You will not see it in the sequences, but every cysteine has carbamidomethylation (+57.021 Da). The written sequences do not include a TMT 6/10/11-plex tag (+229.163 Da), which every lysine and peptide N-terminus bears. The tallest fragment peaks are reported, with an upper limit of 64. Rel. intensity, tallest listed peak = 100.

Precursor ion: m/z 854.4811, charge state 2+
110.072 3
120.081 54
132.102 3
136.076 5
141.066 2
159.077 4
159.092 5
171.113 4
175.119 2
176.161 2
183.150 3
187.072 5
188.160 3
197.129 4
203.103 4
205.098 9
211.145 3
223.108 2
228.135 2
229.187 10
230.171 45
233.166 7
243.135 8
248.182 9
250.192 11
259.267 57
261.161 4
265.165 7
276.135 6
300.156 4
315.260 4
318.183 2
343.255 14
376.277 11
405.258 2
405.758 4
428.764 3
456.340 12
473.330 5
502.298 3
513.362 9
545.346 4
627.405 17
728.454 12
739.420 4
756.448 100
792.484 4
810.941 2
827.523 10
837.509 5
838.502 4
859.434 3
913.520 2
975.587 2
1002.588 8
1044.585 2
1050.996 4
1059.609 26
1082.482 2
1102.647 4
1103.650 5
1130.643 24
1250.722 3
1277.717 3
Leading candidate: LLGNEVFGAFLGEL
Confidence: very strong
Modifications: only the fixed ones
Error: +1.8 ppm
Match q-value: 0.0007
Organism: Bacillus subtilis
Observed mass: 1706.948 Da
Ion assignments:
132.102 → y1+
343.255 → b1+
456.340 → b2+
513.362 → b3+
627.405 → b4+
756.448 → b5+
1002.588 → b7+
1059.609 → b8+
1130.643 → b9+
1277.717 → b10+
243.135 → y2-H2O+
300.156 → y3-H2O+
739.420 → b5-NH3+
837.509 → b6-H2O+
315.260 → a1+
728.454 → a5+
1102.647 → a9+
159.077 → int GE-CO
171.113 → int LG
187.072 → int GE
205.098 → int FG
233.166 → int FL-CO
261.161 → int FL
276.135 → int FGA
318.183 → int FLG
120.081 → F immonium
230.171 → whole tag
1103.650 → a9+ isotope

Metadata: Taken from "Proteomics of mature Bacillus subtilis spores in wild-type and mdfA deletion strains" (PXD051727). Taxonomy: Bacillus subtilis PY79. Conditions of this sample: strain: PY79; material: mature spores; extract: high pH reversed-phase peptide fraction; fraction: 6. Proteolysis: trypsin. Spectra from Orbitrap Fusion.